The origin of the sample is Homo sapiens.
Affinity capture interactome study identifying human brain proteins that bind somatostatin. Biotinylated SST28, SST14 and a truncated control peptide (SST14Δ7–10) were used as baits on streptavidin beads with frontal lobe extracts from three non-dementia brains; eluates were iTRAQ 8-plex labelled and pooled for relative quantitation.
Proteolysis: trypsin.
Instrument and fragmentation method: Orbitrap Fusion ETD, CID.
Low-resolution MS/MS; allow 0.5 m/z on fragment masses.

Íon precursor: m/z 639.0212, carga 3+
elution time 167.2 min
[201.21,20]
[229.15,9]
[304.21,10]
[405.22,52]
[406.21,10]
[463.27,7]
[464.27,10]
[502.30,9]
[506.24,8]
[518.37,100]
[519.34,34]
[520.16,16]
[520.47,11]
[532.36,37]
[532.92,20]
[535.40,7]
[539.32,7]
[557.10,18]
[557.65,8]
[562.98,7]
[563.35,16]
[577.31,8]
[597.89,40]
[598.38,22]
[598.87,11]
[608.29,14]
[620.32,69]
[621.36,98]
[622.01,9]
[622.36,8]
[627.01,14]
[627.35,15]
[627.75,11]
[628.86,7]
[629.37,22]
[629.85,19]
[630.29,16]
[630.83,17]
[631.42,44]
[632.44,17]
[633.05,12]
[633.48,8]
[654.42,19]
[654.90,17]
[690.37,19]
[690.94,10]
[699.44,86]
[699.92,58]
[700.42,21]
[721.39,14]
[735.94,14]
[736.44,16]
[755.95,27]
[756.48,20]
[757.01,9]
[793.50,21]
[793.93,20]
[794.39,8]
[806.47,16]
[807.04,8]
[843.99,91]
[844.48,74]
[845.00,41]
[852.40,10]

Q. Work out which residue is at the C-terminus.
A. The residue is arginine (R).

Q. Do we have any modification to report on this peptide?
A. Affirmative: an iTRAQ 8-plex tag on K8.

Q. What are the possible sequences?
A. DLTDYLMK[iTRAQ8plex]ILTER
Confidence: 99%

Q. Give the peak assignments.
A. a_2 = 201.21, b_2 = 229.15, y_2 = 304.21, y_3 = 405.22, y_3 isotope = 406.21, y_4 = 518.37, y_4 isotope = 519.34, y_6++ = 532.36, y_11+++ = 562.98, y_7++ = 597.89, b_5 = 608.29, y_5 = 631.42, y_5 isotope = 632.44, y_8++ = 654.42, b_9++ = 699.44, b_6 = 721.39, y_9++ = 735.94, b_10++ = 755.95, y_10++ = 793.50, b_11++ = 806.47, y_11++ = 843.99, b_7 = 852.40

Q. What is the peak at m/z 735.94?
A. m/z 735.94, ion y_9++, the last 9 residues (YLMKILTER), charge 2+.

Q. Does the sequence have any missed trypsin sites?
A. n = 1; after K8.

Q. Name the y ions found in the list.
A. y2, y3, y4, y5, y6, y7, y8, y9, y10 and y11.